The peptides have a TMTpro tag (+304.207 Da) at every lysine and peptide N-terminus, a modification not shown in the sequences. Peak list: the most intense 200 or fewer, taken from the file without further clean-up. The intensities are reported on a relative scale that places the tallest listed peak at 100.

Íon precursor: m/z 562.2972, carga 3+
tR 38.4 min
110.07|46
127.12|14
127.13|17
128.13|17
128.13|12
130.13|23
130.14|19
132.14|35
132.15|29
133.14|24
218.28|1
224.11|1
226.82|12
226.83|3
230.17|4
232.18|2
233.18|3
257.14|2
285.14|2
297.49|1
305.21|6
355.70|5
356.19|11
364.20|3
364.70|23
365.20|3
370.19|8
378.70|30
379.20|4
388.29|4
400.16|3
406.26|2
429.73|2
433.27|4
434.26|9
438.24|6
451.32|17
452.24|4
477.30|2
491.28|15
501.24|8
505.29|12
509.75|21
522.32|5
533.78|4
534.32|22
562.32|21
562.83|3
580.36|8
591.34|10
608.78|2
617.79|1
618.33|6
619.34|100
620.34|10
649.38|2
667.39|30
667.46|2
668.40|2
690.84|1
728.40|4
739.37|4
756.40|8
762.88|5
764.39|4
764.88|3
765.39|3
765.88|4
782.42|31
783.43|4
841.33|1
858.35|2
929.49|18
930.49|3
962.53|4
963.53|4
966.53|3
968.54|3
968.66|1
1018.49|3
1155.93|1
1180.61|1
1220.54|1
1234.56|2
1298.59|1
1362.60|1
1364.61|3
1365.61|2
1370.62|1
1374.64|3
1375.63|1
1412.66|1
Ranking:
  EANHFDSEK: 0.99
Modified residues: only the fixed ones; Formula: C61[13C]14H115N15[15N]4O24; Calculated monoisotopic mass: 1683.8713 Da; Precursor error: -0.9 ppm; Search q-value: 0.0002; Taxon: Bdellovibrio bacteriovorus
Fragment matches:
451.32 y_1 +K
580.36 y_2 +E
667.39 y_3 +S
782.42 y_4 +D
929.49 y_5 +F
533.78 y_6²⁺ +H
356.19 y_6³⁺
434.26 b_1 +E
505.29 b_2 +A
619.34 b_3 +N
756.40 b_4 +H
378.70 b_4²⁺
452.24 b_5²⁺ +F
1018.49 b_6 +D
509.75 b_6²⁺
1234.56 b_8 +SE
617.79 b_8²⁺
649.38 y_3-H2O
739.37 b_4-NH3
370.19 b_4-NH3²⁺
501.24 b_6-NH3²⁺
608.78 b_8-H2O²⁺
406.26 a_1
477.30 a_2
591.34 a_3
728.40 a_4
257.14 int. HF-CO
285.14 int. HF
400.16 int. HFD
110.07 H immonium
305.21 whole tag
127.12 tag reporter
127.13 tag reporter
128.13 tag reporter
128.13 tag reporter
130.13 tag reporter
130.14 tag reporter
132.14 tag reporter
132.15 tag reporter
133.14 tag reporter
379.20 b_4²⁺ isotope
620.34 b_3 isotope
668.40 y_3 isotope
783.43 y_4 isotope
930.49 y_5 isotope

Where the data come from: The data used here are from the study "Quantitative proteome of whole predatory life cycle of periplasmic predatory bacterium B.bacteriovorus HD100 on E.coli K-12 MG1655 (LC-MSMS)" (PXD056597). Origin (species): Bdellovibrio bacteriovorus HD100. The sample: strain: HD100 and K-12 MG1655; material: cell pellet; genotype: wild type; medium: Ca/HEPES buffer. Digestion of the proteins employed trypsin. What were the spectra measured on? Orbitrap Fusion Lumos.